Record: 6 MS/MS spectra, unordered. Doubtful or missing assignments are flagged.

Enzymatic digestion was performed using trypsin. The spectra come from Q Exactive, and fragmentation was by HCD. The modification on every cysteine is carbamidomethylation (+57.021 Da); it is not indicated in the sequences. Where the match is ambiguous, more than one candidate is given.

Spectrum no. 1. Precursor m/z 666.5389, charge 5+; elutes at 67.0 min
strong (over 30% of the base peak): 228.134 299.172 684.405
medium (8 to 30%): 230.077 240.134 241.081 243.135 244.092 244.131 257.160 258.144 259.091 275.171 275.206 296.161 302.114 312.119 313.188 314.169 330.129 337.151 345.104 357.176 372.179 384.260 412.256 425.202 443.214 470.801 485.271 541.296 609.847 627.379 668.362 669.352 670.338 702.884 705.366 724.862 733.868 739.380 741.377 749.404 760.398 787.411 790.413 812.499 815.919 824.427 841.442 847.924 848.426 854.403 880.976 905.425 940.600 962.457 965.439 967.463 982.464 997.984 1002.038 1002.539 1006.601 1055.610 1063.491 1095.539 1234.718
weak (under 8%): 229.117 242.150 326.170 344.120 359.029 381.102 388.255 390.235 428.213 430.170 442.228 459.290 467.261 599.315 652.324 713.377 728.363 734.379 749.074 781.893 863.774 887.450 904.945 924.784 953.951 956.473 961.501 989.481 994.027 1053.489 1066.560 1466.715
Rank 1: no peptide assigned

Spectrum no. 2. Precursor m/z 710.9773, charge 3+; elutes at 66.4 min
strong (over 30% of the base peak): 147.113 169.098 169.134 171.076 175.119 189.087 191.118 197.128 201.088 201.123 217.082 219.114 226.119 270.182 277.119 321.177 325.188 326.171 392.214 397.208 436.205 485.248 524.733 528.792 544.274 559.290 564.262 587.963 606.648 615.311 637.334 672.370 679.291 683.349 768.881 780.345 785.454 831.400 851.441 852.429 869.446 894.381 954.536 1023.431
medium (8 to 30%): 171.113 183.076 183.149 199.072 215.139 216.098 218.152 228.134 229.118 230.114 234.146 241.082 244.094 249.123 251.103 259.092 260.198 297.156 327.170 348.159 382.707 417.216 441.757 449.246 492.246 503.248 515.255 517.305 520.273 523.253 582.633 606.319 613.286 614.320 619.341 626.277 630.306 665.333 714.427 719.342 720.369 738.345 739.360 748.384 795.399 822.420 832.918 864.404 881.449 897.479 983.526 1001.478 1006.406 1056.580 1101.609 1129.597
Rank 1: TDPVEAFAFEENTDGADSSK isolated at M+1 99%
Explained peaks: [(147.113, "y(1)"), (189.087, "a(2)"), (199.072, "b(2)-H2O"), (217.082, "b(2)"), (234.146, "y(2)"), (321.177, "y(3)"), (436.205, "y(4)"), (564.262, "y(6)"), (613.286, "b(6)"), (679.291, "y(7)"), (780.345, "y(8)"), (831.400, "b(8)"), (894.381, "y(9)"), (1006.406, "y(10)-NH3"), (1023.431, "y(10)")]

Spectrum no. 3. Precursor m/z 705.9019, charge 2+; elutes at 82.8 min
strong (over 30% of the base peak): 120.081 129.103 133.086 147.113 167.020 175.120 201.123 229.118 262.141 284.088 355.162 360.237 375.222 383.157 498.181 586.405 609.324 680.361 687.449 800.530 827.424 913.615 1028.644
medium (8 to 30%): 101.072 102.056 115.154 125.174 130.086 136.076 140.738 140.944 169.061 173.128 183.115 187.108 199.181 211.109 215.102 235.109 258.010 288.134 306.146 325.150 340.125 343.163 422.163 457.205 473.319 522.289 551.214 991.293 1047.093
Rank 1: AN(-nh3)DVDLLSILAKR 75% or anything else 25%
Explained peaks: [(169.061, "b(2)"), (175.120, "y(1)"), (284.088, "b(3)"), (355.162, "a(4)"), (383.157, "b(4)"), (498.181, "b(5)"), (687.449, "y(6)"), (800.530, "y(7)"), (913.615, "y(8)"), (1028.644, "y(9)")]

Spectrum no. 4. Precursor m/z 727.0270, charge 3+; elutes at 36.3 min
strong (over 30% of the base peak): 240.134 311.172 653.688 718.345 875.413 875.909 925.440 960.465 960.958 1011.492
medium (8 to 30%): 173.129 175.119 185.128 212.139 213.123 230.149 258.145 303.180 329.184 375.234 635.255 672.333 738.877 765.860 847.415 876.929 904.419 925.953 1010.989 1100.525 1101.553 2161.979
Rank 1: GVTAVSADGLM(ox)AGGATKADNIDK isolated at M+1 60% or anything else 40%
Explained peaks: [(230.149, "a(3)"), (240.134, "b(3)-H2O"), (258.145, "b(3)"), (311.172, "b(4)-H2O"), (329.184, "b(4)"), (875.909, "y(18)(2+)"), (925.440, "y(19)(2+)"), (960.958, "y(20)(2+)"), (1011.492, "y(21)(2+)")]

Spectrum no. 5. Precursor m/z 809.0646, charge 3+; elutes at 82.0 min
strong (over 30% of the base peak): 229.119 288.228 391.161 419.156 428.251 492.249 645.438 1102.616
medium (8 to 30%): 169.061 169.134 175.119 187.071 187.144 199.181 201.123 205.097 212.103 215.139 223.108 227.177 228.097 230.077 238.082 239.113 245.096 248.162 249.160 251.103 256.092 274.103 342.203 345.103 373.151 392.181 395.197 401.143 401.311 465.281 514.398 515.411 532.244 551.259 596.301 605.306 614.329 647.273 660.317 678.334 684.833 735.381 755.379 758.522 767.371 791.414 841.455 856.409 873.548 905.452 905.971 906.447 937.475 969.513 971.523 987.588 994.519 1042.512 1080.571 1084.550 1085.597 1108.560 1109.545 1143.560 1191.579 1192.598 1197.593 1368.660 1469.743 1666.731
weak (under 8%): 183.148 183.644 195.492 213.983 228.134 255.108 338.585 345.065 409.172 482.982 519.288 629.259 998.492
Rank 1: EGSYLDLLTSTTTHNIWPM(ox)TK isolated at M+1 99%
Explained peaks: [(169.061, "b(2)-H2O"), (187.071, "b(2)"), (248.162, "y(2)"), (256.092, "b(3)-H2O"), (274.103, "b(3)"), (342.203, "int. LDL"), (392.181, "int. YLD"), (395.197, "y(3)"), (419.156, "b(4)-H2O"), (428.251, "y(4)-CH4SO"), (492.249, "y(4)"), (532.244, "b(5)-H2O"), (614.329, "y(5)-CH4SO"), (647.273, "b(6)-H2O"), (660.317, "y(5)-H2O"), (678.334, "y(5)"), (767.371, "y(13)(2+)"), (791.414, "y(6)"), (841.455, "y(7)-CH4SO"), (905.452, "y(7)"), (994.519, "y(17)(2+)"), (1042.512, "y(8)"), (1143.560, "y(9)"), (1469.743, "y(13)-CH4SO")]

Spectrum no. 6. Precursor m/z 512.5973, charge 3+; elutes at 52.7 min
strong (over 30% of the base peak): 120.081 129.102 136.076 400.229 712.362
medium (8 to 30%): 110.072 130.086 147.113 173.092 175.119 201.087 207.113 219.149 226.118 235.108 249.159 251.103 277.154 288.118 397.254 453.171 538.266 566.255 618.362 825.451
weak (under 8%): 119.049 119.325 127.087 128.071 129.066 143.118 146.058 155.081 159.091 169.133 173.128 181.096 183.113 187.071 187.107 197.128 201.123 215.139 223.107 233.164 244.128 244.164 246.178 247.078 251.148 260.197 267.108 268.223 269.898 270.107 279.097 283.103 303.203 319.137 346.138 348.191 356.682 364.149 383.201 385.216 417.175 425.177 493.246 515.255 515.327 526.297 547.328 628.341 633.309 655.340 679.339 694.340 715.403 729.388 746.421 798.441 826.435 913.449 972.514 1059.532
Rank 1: unidentified